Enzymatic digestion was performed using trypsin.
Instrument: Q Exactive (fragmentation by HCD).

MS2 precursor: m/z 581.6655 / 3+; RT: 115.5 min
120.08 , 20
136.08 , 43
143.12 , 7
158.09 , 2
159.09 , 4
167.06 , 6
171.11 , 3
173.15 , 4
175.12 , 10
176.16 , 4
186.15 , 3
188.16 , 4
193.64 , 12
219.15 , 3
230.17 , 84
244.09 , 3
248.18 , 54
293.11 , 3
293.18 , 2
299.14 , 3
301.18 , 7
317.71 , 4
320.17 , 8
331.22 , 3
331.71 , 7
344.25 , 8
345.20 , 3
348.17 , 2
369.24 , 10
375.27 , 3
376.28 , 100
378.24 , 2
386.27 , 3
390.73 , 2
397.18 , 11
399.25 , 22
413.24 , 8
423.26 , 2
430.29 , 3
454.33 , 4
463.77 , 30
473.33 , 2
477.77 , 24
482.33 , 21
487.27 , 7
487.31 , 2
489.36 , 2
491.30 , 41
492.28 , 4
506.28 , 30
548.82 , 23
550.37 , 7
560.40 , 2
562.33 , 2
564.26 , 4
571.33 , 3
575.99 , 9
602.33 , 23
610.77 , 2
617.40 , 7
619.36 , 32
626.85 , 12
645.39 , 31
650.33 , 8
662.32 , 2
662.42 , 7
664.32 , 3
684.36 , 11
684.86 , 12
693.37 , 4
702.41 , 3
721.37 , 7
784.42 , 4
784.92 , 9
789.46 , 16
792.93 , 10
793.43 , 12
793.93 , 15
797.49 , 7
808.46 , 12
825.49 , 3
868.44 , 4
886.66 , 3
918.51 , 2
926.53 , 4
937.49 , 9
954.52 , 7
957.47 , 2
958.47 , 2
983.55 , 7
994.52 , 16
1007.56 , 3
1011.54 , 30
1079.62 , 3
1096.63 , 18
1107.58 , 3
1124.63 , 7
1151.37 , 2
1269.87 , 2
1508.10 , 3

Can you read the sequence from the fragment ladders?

The precursor has m/z 581.6655 and charge 3+, which gives a neutral mass of 1741.975 Da.

y ladder, starting at 19.018 for water plus a proton, read from the C-terminus:
y1 376.28: +357.26 = K(+229.16)
y2 491.30: +115.02 = D
y3 619.36: +128.06 = Q
y5 789.46: +170.10 = a gap that may be A + V, or G + L/I (this step gives no order)
y6 918.51: +129.05 = E
Gap from the last y ion to MH+: 824.47 = a gap of unknown composition

Here is the b series, read from the N-terminus and starting from a proton (1.007):
b1 386.27: +385.26 = R with the terminal +229.16
b3 662.42: +276.15 = a gap that may be L/I + Y (this step gives no order)
b4 825.49: +163.07 = Y
b5 954.52: +129.03 = E
b6 1011.54: +57.02 = G
b7 1124.63: +113.09 = L/I
Remainder from the last b ion to MH+ minus water: 600.34 = a gap of unknown composition

Partial sequence: [+229.1629]-R{276.15}YEGLQDK[+229.1629]. Each L may be isoleucine.

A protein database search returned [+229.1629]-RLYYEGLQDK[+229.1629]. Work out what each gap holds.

276.15 Da is LY, whose residues add up to 276.147.
Total: 1741.977 Da calculated, 1741.975 Da from the precursor.

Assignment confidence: 99%
Peak annotations: 136.08 [imm(Y)], 143.12 [internal GL-CO], 171.11 [internal GL], 193.64 [b1++], 230.17 [tag ion], 244.09 [internal QD], 293.11 [internal YE], 301.18 [y3-H2O++], 331.71 [b3++], 376.28 [y1], 386.27 [b1], 413.24 [b4++], 477.77 [b5++], 482.33 [b2-NH3], 491.30 [y2], 506.28 [b6++], 575.99 [p-NH3+++], 602.33 [y3-NH3], 619.36 [y3], 626.85 [b8++], 645.39 [b3-NH3], 662.42 [b3], 684.36 [b9++], 684.86 [b9++ 13C], 789.46 [y5], 797.49 [a4], 808.46 [b4-NH3], 825.49 [b4], 918.51 [y6], 926.53 [a5], 937.49 [b5-NH3], 954.52 [b5], 983.55 [a6], 994.52 [b6-NH3], 1011.54 [b6], 1096.63 [a7], 1124.63 [b7]